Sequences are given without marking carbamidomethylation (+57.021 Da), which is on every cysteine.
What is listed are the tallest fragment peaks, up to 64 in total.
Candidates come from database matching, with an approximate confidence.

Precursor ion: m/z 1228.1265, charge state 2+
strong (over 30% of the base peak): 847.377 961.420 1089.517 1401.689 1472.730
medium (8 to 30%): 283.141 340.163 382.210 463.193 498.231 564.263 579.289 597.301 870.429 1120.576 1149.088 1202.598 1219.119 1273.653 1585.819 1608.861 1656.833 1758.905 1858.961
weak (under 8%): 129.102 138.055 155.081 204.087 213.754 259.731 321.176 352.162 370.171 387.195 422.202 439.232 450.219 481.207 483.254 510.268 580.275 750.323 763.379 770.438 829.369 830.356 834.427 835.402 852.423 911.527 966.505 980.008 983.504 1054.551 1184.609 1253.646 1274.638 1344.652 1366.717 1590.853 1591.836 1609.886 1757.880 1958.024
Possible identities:
* SAGPGQVTTALAGAAIKNPGENESSK, probability 99%
Modifications: none | Calculated monoisotopic mass: 2454.2350 Da | Explained intensity: 87% | Cleavages seen: 21 of 25 | Source protein: Golgi-associated RAB2 interactor protein 3 (GARIN3, Q8TC56)
Peak annotations:
  321.176 y3
  450.219 y4
  564.263 y5
  750.323 y7
  847.377 y8
  961.420 y9
  1089.517 y10
  1202.598 y11
  1273.653 y12
  1344.652 y13
  1401.689 y14
  1472.730 y15
  1585.819 y16
  1656.833 y17
  1757.880 y18
  1858.961 y19
  1958.024 y20
  1120.576 y23²⁺
  1149.088 y24²⁺
  1184.609 y25²⁺
  370.171 b5
  498.231 b6
  597.301 b7
  870.429 b10
  983.504 b11
  1054.551 b12
  1253.646 b15
  1366.717 b16
  1608.861 b18
  129.102 y1-H2O
  829.369 y8-H2O
  830.356 y8-NH3
  352.162 b5-H2O
  481.207 b6-NH3
  579.289 b7-H2O
  580.275 b7-NH3
  852.423 b10-H2O
  1590.853 b18-H2O
  1591.836 b18-NH3
  1219.119 precursor-H2O²⁺
  155.081 internal-GP
  283.141 internal-PGQ
  340.163 internal-GPGQ
  382.210 internal-PGQV
  483.254 internal-PGQVT

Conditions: Source organism: Homo sapiens. The sample: material: ejaculated spermatozoa. The enzyme used for digestion was trypsin. The fragments were produced by HCD.